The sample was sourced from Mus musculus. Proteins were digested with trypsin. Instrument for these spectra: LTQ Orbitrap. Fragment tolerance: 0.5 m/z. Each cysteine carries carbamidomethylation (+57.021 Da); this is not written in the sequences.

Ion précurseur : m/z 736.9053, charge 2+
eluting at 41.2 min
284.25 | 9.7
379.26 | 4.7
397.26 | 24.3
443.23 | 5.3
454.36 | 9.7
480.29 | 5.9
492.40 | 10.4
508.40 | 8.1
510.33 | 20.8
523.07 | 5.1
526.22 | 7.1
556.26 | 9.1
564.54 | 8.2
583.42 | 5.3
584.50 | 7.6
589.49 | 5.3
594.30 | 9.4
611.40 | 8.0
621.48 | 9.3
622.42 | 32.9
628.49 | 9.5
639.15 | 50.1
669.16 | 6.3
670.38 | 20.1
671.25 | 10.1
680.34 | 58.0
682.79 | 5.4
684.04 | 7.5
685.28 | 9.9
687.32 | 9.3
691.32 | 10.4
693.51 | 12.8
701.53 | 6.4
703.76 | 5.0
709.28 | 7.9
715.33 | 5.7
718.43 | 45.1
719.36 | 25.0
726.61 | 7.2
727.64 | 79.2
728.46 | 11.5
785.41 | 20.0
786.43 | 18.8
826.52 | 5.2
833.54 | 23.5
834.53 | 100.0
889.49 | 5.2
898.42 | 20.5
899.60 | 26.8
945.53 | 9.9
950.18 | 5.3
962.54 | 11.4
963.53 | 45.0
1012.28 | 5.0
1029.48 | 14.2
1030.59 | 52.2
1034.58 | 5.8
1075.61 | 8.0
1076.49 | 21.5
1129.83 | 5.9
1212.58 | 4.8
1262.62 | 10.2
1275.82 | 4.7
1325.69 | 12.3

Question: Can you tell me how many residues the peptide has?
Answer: Number of residues: 14.

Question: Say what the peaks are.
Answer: 834.53 is y8; 963.53 is y9; 1076.49 is y10; 1262.62 is y12; 680.34 is y13^2; 397.26 is b4; 1034.58 is b10; 594.30 is y11-H2O^2; 379.26 is b4-H2O; 718.43 is b7-H2O; 611.40 is a6; 492.40 is b5-H2O or y5-H2O; 510.33 is y5 or b5; 621.48 is b6-H2O or y6-NH3; 945.53 is b9-H2O or y9-H2O; 727.64 is precursor-H2O^2; 719.36 is b7-H2O M+1

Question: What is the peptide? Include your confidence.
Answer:
#1 LPGELEPVQAAQSK(+6.02) | 99%

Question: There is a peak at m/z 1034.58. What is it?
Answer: The ion at m/z 1034.58 is b10, corresponding to the first 10 residues (LPGELEPVQA), charge 1+.

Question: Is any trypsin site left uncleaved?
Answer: None present.

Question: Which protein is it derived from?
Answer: Eukaryotic translation initiation factor 3 subunit G (Eif3g, Q9Z1D1), residues 196 to 209.